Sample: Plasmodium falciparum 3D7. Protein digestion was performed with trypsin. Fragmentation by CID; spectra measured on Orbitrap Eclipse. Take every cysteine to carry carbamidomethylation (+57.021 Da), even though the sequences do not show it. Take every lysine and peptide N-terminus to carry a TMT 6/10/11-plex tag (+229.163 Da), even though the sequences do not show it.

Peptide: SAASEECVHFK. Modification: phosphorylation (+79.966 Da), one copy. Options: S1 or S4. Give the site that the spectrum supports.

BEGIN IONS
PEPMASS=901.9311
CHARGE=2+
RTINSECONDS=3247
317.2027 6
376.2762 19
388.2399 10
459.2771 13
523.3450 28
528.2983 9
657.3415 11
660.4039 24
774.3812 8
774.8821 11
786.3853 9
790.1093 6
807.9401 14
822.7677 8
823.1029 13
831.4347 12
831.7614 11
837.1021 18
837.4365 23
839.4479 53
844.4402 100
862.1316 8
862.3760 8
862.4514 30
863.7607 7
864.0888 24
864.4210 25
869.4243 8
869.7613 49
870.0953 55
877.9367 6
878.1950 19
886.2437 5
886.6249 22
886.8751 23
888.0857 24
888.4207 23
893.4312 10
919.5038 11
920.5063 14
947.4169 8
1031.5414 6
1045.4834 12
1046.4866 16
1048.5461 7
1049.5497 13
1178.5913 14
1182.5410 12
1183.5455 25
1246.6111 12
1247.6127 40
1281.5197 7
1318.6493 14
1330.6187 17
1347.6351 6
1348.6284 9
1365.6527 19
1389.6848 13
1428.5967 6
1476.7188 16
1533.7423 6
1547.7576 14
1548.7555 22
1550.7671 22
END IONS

The modified site is S4, giving SAAS(ph)EECVHFK. The observation of b_1 at 317.2027, b_2 at 388.2399 and b_3 at 459.2771 is consistent with S4 and inconsistent with S1.

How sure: almost certain
Identified fragments: 317.20 [b_1], 376.28 [y_1], 388.24 [b_2], 459.28 [b_3], 523.35 [y_2], 528.30 [b_4-H3PO4], 657.34 [b_5-H3PO4], 660.40 [y_3], 786.39 [b_6-H3PO4], 919.50 [y_5], 1045.48 [b_8-H3PO4], 1048.55 [y_6], 1182.54 [b_9-H3PO4], 1246.61 [y_8-H3PO4]